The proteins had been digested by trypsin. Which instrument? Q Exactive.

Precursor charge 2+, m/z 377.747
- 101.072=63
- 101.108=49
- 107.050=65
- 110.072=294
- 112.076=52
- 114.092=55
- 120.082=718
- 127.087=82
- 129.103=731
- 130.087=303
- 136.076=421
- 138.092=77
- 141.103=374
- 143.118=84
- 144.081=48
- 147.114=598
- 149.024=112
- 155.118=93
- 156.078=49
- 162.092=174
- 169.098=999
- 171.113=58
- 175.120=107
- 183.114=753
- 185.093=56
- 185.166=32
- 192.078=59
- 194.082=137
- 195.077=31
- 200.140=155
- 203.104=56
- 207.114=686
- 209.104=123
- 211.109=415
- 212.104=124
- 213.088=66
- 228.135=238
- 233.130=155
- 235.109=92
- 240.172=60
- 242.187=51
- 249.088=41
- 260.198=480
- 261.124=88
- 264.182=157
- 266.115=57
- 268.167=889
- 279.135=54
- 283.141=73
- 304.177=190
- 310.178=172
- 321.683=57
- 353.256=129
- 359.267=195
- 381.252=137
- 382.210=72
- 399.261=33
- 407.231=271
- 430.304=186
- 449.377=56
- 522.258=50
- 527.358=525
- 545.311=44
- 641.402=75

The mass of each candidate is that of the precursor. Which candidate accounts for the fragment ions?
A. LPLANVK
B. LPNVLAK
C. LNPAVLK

LNPAVLK, listed as C.

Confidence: 0.99
What each peak is: y1 at 147.114 | y2 at 260.198 | y3 at 359.267 | y4 at 430.304 | y5 at 527.358 | y5++ at 264.182 | y6 at 641.402 | b2 at 228.135 | y1-H2O at 129.103 | y1-NH3 at 130.087 | y2-H2O at 242.187 | b2-NH3 at 211.109 | a2 at 200.140 | int(PAV) at 268.167 | int(NPA) at 283.141 | int(PAVL) at 381.252 | int(NPAV) at 382.210 | immonium K at 101.108